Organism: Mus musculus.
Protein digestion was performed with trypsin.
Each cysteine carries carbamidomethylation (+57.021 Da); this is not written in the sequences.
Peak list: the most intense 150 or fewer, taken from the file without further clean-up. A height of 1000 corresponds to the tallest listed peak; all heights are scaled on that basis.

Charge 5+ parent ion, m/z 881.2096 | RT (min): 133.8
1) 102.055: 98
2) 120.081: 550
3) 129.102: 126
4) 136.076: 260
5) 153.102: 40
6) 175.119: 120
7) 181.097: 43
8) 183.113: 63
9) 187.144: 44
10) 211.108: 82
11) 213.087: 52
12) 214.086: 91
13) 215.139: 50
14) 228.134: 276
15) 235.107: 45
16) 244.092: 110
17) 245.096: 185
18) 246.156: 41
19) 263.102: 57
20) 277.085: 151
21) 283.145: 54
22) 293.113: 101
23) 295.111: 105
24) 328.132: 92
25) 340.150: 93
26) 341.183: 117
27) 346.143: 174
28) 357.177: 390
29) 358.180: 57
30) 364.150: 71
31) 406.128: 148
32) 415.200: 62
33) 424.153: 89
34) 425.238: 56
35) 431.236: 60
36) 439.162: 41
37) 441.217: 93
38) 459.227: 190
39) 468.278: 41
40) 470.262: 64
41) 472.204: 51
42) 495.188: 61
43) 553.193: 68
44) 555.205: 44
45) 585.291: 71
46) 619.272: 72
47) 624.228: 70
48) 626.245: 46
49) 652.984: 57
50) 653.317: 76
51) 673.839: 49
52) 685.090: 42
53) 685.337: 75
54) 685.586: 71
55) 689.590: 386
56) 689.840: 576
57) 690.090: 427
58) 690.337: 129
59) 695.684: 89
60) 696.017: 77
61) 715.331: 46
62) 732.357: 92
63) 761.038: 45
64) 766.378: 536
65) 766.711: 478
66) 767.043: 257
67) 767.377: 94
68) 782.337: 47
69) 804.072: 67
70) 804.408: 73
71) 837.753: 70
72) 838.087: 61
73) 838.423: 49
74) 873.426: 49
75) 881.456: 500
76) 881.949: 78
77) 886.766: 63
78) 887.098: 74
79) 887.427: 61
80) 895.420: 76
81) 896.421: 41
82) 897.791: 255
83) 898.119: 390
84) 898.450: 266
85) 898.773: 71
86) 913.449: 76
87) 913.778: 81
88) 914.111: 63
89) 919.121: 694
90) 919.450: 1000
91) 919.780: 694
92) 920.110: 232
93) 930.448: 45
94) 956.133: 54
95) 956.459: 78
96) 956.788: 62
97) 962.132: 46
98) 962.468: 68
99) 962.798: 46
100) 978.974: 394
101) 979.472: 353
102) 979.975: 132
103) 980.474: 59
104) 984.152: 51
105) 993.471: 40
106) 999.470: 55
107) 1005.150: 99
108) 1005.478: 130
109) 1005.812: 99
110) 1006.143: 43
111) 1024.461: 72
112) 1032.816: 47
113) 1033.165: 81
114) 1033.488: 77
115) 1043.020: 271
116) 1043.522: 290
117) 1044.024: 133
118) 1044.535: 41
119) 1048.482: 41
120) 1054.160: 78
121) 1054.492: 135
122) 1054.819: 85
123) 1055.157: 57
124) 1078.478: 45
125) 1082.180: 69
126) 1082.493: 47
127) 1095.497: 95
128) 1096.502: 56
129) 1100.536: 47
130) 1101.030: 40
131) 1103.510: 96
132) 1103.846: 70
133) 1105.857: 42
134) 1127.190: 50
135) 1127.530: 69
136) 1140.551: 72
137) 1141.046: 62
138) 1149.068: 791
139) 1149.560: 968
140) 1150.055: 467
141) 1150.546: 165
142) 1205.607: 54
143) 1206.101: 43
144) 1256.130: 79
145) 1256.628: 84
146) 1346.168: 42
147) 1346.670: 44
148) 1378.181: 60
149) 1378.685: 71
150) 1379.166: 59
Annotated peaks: y1+ +R 175.119, y3+ +HR 468.278, y14++ 873.426, y15++ +N 930.448, y16++ +P 978.974, y16+++ 652.984, y17++ +K 1043.020, y17+++ 695.684, y18++ +D 1100.536, y19++ +P 1149.068, y19+++ 766.378, y20++ +I 1205.607, y20+++ 804.072, y21++ +T 1256.130, y21+++ 837.753, y22+++ +M(ox) 886.766, y23++ +P 1378.181, y23+++ 919.121, y24+++ +E 962.132, y25+++ +E 1005.150, y26+++ +M(ox) 1054.160, b2+ +LN 228.134, b3+ +E 357.177, b4+ +I 470.262, b5+ +D 585.291, b6+ +F 732.357, b7+ +Y 895.420, b8+ +E 1024.461, b9+ +A 1095.497, y19-NH3++ 1140.551, y23-CH4SO++ 1346.168, b2-NH3+ 211.108, b3-NH3+ 340.150, b6-NH3+ 715.331, b9-NH3+ 1078.478, internal-TI-CO 187.144, internal-PD 213.087, internal-TI 215.139, internal-SF 235.107, internal-NE 244.092, internal-PM(ox) 245.096, internal-DF 263.102, internal-M(ox)E 277.085, internal-YE 293.113, internal-FM(ox) 295.111, internal-PM(ox)T-H2O 328.132, internal-PDK 341.183, internal-PM(ox)T 346.143, internal-YEA 364.150, internal-M(ox)EE 406.128, internal-FM(ox)E 424.153, internal-PM(ox)TI 459.227, internal-NEID 472.204, internal-EAFM(ox) 495.188, internal-FM(ox)EE 553.193, internal-DFYE 555.205, immonium E 102.055, immonium F 120.081, immonium Y 136.076, b3+ iso1 358.180, y16+++ iso1 653.317, y17+++ iso1 696.017, y19+++ iso1 766.711, y19+++ iso2 767.043, y19+++ iso3 767.377, y20+++ iso1 804.408, y21+++ iso1 838.087, y21+++ iso2 838.423, y22+++ iso1 887.098, y22+++ iso2 887.427, b7+ iso1 896.421, y23+++ iso1 919.450, y23+++ iso2 919.780, y23+++ iso3 920.110, y24+++ iso1 962.468, y24+++ iso2 962.798, y16++ iso1 979.472, y16++ iso2 979.975, y16++ iso3 980.474, y25+++ iso1 1005.478, y25+++ iso2 1005.812, y25+++ iso3 1006.143, y17++ iso1 1043.522, y17++ iso2 1044.024, y26+++ iso1 1054.492, y26+++ iso2 1054.819, y26+++ iso3 1055.157, b9+ iso1 1096.502, y18++ iso1 1101.030, y19-NH3++ iso1 1141.046, y19++ iso1 1149.560, y19++ iso2 1150.055, y20++ iso1 1206.101, y21++ iso1 1256.628, y23-CH4SO++ iso1 1346.670, y23++ iso1 1378.685
Interpretation: LNEIDFYEAFM(ox)EEPM(ox)TIPDKPNSEEEIVSFVEEHRR 0.99
Theoretical neutral mass: 4401.0093 Da; Cleavages seen: 23 of 35; Organism: Mus musculus; Order not fixed by the main ion series: L1-N2, S23-E33, H34-R35